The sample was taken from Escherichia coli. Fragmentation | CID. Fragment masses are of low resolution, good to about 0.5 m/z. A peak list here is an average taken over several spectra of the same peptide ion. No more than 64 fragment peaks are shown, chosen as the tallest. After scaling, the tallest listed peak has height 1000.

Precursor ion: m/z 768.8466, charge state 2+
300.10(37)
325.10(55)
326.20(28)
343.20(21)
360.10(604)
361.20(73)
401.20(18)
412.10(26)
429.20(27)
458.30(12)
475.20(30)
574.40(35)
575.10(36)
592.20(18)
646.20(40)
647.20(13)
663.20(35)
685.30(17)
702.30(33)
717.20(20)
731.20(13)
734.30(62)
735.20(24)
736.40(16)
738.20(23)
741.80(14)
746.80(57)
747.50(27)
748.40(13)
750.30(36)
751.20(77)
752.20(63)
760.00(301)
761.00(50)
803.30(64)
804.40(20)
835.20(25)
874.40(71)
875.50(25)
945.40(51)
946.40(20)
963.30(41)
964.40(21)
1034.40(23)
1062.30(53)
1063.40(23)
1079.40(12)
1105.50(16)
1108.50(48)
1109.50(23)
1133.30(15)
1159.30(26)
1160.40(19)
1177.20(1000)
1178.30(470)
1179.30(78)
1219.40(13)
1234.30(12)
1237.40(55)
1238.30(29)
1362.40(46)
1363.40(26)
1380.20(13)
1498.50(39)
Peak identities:
b2: 300.10
y3: 360.10
y3 isotope: 361.20
b3-NH3: 412.10
b3: 429.20
y4: 475.20
y5: 574.40
b4-NH3: 575.10
b5-NH3: 646.20
b5-NH3 isotope: 647.20
b5: 663.20
y6: 702.30
b6: 734.30
b6 isotope: 735.20
parent-H2O(2+): 760.00
y7: 803.30
y7 isotope: 804.40
b7: 835.20
y8: 874.40
y8 isotope: 875.50
b8: 963.30
b8 isotope: 964.40
a9: 1034.40
b9: 1062.30
b9 isotope: 1063.40
y10: 1108.50
y10 isotope: 1109.50
b10-H2O: 1159.30
b10: 1177.20
b10 isotope: 1178.30
y11: 1237.40
y11 isotope: 1238.30
b12: 1362.40
b12 isotope: 1363.40
Best candidate: C(pyrocam)REYAATQVDGQR
P(correct): 99%
Other candidates: none
Calculated monoisotopic mass: 1535.6787 Da; Matched intensity: 80%; Bonds covered: 9 of 12; From protein: Isoleucine--tRNA ligase (ileS, P00956); Organism: Escherichia coli